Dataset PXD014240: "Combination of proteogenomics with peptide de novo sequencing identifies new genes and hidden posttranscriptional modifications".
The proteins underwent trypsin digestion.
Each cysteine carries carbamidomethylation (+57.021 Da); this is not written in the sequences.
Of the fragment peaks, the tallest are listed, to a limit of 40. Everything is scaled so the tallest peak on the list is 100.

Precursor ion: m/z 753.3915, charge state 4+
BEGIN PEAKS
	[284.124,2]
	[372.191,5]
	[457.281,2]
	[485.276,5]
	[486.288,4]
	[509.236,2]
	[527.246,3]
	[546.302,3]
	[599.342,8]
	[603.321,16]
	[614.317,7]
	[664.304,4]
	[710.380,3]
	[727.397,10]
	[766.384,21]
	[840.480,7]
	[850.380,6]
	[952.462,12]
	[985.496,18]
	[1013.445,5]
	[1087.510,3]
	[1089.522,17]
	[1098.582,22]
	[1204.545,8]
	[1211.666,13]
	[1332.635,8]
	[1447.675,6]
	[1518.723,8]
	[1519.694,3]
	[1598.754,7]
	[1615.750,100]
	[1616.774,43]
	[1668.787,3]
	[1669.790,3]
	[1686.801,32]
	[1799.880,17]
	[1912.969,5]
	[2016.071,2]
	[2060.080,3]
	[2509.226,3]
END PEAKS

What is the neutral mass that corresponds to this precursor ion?
By the relation M = (m/z − 1.00728) × 4, M is 3009.537 Da.

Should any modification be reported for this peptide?
Yes, record cyclisation to pyroglutamate on the N-terminus.

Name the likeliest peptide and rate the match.
[Gln->pyro-Glu]-QFIIQKEDLLLAPADKDHWYGGVQSR
Posterior probability: 99%
Other possibilities: none close

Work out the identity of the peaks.
y5: 546.302
y6: 603.321
y7: 766.384
y8: 952.462
y9: 1089.522
y10: 1204.545
y11: 1332.635
y12: 1447.675
y13: 1518.723
y14: 1615.750
y15: 1686.801
y16: 1799.880
y17: 1912.969
b3: 372.191
b4: 485.276
b8: 985.496
b9: 1098.582
b10: 1211.666
y15-H2O: 1668.787
y22-NH3: 2509.226
a4: 457.281
int PAD: 284.124
int PADKD: 527.246
int PADKDH: 664.304
y15-H2O iso1: 1669.790

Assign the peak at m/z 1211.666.
m/z 1211.666 represents b10, namely the first 10 residues (QFIIQKEDLL), charge 1+.

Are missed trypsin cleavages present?
2 missed, following K6 and K16.